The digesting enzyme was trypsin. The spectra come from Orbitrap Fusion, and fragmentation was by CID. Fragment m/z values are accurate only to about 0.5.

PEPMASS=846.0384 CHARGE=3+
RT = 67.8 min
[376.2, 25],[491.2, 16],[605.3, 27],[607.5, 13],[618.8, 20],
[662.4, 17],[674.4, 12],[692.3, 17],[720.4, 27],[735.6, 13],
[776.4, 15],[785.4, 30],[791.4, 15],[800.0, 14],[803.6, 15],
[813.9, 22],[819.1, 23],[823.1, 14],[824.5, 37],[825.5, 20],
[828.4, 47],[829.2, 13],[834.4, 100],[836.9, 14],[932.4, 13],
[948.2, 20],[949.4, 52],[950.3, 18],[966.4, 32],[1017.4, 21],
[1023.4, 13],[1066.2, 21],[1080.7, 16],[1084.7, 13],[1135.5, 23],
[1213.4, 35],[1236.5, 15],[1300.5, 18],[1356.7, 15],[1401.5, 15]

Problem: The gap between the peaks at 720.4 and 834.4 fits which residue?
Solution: A difference of 114.0 is observed; it matches asparagine (N), residue mass 114.0.

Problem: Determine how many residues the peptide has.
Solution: Number of residues: 19.

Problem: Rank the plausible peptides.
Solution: FFTSHNGM[Oxidation]QFSTWDNDNDK[TMT6plex]
ID confidence: 99%

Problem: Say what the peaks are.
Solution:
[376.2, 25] y1,[491.2, 16] y2,[605.3, 27] y3,[607.5, 13] b10++,[618.8, 20] y8++,
[662.4, 17] y9++,[674.4, 12] ?,[692.3, 17] b12-H2O++,[720.4, 27] y4,[735.6, 13] ?,
[776.4, 15] ?,[785.4, 30] b13-H2O++,[791.4, 15] ?,[800.0, 14] y11++,[803.6, 15] ?,
[813.9, 22] ?,[819.1, 23] ?,[823.1, 14] ?,[824.5, 37] ?,[825.5, 20] ?,
[828.4, 47] ?,[829.2, 13] ?,[834.4, 100] y5,[836.9, 14] ?,[932.4, 13] y6-NH3,
[948.2, 20] ?,[949.4, 52] y6,[950.3, 18] y6 isotope,[966.4, 32] b16++,[1017.4, 21] ?,
[1023.4, 13] b17++,[1066.2, 21] b9,[1080.7, 16] b18++,[1084.7, 13] ?,[1135.5, 23] y7,
[1213.4, 35] b10,[1236.5, 15] y8,[1300.5, 18] b11,[1356.7, 15] ?,[1401.5, 15] b12

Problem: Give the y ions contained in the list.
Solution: y1, y2, y3, y4, y5, y6, y7, y8, y9 and y11.

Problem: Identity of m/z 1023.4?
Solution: The ion observed at m/z 1023.4 is b17++. It represents the first 17 residues (FFTSHNGMQFSTWDNDN), charge 2+.